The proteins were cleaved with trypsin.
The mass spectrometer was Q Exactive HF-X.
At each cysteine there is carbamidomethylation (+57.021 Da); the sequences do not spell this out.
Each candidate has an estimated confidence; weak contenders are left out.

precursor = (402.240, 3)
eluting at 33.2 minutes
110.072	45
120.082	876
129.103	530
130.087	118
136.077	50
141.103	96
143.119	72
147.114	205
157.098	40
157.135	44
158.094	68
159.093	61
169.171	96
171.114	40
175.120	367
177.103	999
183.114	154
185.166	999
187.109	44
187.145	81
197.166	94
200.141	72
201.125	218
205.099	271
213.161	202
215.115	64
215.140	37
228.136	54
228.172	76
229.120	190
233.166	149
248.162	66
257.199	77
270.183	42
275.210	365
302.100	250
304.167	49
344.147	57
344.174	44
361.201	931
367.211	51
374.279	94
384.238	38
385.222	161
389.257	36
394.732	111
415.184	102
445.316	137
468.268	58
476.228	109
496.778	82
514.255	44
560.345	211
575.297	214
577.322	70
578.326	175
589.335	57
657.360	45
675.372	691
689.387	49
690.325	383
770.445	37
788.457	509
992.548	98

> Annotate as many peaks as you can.
y1 +K 147.114; y2 +K 275.210; y3 +V 374.279; y4 +A 445.316; y5 +D 560.345; y6 +D 675.372; y7 +I 788.457; y7++ 394.732; y8++ +F 468.268; y9 +G 992.548; y9++ 496.778; b2 +LV 213.161; b3 +G 270.183; y1-H2O 129.103; y1-NH3 130.087; y2-H2O 257.199; y6-H2O 657.360; y7-H2O 770.445; a2 185.166; internal AV-CO 143.119; internal VG 157.098; internal AV 171.114; internal GF-CO 177.103; internal ID-CO 201.125; internal GF 205.099; internal VK 228.172; internal ID 229.120; internal DDA 302.100; internal VGF 304.167; internal IDD 344.147; internal IDDA 415.184; Imm-F 120.082

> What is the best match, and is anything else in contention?
LVGFIDDAVKK 0.99